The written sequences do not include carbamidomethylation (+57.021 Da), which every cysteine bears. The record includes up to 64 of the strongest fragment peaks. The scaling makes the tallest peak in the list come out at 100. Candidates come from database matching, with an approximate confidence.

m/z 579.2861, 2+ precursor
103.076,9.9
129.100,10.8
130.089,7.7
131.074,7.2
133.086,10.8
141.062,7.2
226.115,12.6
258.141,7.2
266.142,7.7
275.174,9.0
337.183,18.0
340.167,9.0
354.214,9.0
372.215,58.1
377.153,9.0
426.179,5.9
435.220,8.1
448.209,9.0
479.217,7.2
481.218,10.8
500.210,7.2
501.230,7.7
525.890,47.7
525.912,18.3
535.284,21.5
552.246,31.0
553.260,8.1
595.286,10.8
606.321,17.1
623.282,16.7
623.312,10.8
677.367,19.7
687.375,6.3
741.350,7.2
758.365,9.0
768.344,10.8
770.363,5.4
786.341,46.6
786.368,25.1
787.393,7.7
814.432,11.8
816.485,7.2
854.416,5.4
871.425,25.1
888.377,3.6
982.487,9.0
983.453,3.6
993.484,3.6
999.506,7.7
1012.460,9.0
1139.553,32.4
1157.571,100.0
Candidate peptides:
* GTQGHAAYPQK: firm, 99%
Elemental formula: C50H76N16O16
Error: -4.2 ppm
Bonds covered: 8 of 10
Protein's organism: Helicobacter pylori
Observed mass: 1156.558 Da
Peak identities: y1-H2O (129.100) | b2-H2O (141.062) | y2-NH3 (258.141) | y2 (275.174) | y3-H2O (354.214) | b5 (481.218) | y4 (535.284) | b6 (552.246) | y5 (606.321) | b7 (623.282) | y6 (677.367) | b8-H2O (768.344) | b8 (786.341) | y7 (814.432) | y8-NH3 (854.416) | y8 (871.425) | y9-NH3 (982.487) | y9 (999.506) | precursor (1157.571)

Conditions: Conditions of this sample: organism: Helicobacter pylori. Proteins were subjected to digestion with trypsin.